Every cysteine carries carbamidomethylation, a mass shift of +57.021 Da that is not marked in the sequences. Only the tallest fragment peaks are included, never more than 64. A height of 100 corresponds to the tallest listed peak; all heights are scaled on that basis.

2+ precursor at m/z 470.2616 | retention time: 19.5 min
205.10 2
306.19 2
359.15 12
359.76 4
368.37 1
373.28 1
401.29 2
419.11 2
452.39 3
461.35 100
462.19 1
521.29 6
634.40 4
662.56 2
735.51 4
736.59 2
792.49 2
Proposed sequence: FGTISSLSK
Estimated confidence: 0.99
Chemical formula: C42H70N10O14 | Theoretical neutral mass: 938.5073 Da | Error: +1.4 ppm | Protein match: Uncharacterized protein (Tb04.2H8.1250, Q583V6) | Taxon: Trypanosoma brucei | Order taken from the database: F1-G2, S5-K9
Assignments:
b2: 205.10
b3: 306.19
y7-H2O++: 359.15
b4-H2O: 401.29
b4: 419.11
precursor-H2O++: 461.35
y5: 521.29
y6: 634.40
y7: 735.51
y7 M+1: 736.59

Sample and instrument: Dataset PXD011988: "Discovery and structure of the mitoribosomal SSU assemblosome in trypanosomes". Sample: Trypanosoma brucei brucei TREU927. Sample conditions: strain: TREU927; material: affinity-purified mitoribosomal small subunit assembly intermediate. Protein digestion was performed with trypsin. Instrument of acquisition: LTQ Orbitrap Elite. Fragment masses are of low resolution, good to about 0.5 m/z.